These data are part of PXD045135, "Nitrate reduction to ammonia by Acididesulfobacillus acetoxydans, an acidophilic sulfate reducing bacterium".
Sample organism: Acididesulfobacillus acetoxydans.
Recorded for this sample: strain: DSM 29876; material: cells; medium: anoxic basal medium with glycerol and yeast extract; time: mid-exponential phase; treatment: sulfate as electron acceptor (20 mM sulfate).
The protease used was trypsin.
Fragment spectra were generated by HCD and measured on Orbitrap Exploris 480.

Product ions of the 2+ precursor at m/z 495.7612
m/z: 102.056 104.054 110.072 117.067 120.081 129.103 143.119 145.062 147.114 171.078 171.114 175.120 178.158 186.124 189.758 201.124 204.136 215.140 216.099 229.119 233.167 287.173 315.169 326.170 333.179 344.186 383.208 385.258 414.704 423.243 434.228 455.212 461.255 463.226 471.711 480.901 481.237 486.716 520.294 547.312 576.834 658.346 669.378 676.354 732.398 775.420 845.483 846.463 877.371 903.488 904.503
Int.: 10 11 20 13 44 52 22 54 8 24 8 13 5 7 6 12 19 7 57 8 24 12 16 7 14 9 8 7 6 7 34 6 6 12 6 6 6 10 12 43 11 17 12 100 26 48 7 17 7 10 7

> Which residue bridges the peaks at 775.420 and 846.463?
Measured gap 71.043 versus residue mass 71.037: a match to alanine (A).

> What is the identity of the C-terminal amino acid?
That is lysine (K).

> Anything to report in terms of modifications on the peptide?
Nope.

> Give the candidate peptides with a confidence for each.
SGAVELTEGK [near certain]

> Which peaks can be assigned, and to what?
102.056: immonium E
117.067: a2
129.103: y1-H2O
143.119: int AV-CO
145.062: b2
147.114: y1
171.114: int AV
186.124: y2-H2O
201.124: int VE-CO
204.136: y2
215.140: int LT
216.099: b3
229.119: int VE
287.173: a4
315.169: b4
333.179: y3
344.186: int ELT
434.228: y4
547.312: y5
658.346: b7
676.354: y6
775.420: y7
846.463: y8
903.488: y9

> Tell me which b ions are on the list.
b2, b3, b4 and b7.

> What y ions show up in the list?
y1, y2, y3, y4, y5, y6, y7, y8 and y9.

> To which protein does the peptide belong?
Metallo-dependent phosphatase-like (DEACI_1277, A0A8S0WMK1), residues 151 to 160.